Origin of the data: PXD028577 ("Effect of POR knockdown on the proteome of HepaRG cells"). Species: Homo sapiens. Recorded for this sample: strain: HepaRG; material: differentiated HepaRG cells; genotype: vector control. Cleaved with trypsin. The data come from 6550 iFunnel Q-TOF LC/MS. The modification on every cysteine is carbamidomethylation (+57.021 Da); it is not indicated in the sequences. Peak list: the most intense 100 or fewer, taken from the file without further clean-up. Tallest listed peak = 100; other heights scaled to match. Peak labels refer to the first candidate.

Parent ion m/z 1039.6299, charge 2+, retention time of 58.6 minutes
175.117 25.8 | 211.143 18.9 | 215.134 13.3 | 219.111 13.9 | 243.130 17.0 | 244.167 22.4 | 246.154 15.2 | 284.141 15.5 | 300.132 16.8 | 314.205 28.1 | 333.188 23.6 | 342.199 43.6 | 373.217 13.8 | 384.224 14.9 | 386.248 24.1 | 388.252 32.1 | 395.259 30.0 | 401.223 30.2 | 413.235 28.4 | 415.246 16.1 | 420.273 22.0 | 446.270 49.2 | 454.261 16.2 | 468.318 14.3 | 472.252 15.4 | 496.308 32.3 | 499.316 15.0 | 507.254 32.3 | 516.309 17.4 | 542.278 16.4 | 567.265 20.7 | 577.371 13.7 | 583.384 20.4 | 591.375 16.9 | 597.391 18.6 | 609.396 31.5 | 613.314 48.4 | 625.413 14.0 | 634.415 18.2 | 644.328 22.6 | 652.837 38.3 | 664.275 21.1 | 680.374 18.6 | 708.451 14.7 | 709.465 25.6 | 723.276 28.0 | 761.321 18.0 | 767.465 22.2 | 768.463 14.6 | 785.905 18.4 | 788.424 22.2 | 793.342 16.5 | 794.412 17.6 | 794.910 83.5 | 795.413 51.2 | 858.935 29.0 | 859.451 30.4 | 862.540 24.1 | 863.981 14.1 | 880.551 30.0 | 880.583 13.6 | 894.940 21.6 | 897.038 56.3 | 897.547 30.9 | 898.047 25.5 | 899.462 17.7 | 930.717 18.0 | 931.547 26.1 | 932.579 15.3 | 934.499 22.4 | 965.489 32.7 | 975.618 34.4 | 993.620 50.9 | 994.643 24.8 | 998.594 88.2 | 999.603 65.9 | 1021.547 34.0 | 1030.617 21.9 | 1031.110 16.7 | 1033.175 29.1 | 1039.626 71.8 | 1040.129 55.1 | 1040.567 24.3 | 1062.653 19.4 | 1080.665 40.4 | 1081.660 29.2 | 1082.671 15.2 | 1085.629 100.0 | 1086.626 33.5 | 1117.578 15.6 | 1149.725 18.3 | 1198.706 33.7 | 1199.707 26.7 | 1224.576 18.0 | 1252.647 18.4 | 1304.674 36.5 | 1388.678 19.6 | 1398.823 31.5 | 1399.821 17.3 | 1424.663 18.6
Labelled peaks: y1 = 175.12 | b2 = 215.13 | y2 = 246.15 | internal-SLL = 314.21 | y3 = 333.19 | y4 = 446.27 | internal-PGSVL = 454.26 | a5 = 468.32 | b5 = 496.31 | b6-18 = 591.38 | b6 = 609.40 | b8 = 767.47 | b8 iso1 = 768.46 | b9-18 = 862.54 | b9 = 880.55 | y18^2 = 897.04 | y18^2 iso1 = 897.55 | y18^2 iso2 = 898.05 | y19^2 = 932.58 | b10-18 = 975.62 | b10 = 993.62 | y10 = 998.59 | y10 iso1 = 999.60 | prec-18^2 = 1030.62 | prec-18^2 iso1 = 1031.11 | prec^2 = 1039.63 | prec^2 iso1 = 1040.13 | b11-18 = 1062.65 | b11 = 1080.67 | b11 iso1 = 1081.66 | b11 iso2 = 1082.67 | y11 = 1085.63 | y11 iso1 = 1086.63 | y12 = 1198.71 | y12 iso1 = 1199.71 | y14 = 1398.82 | y14 iso1 = 1399.82
Call: TLAPLLASLLSPGSVLVLSAR [high]
Molecular formula: C95H168N24O27; Monoisotopic mass: 2077.2511 Da; Mass error: -2.8 ppm; Backbone bonds with an ion: 13 of 20; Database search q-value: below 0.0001; Stretches of unproven order: T1-L2, P4-L5, P12-V17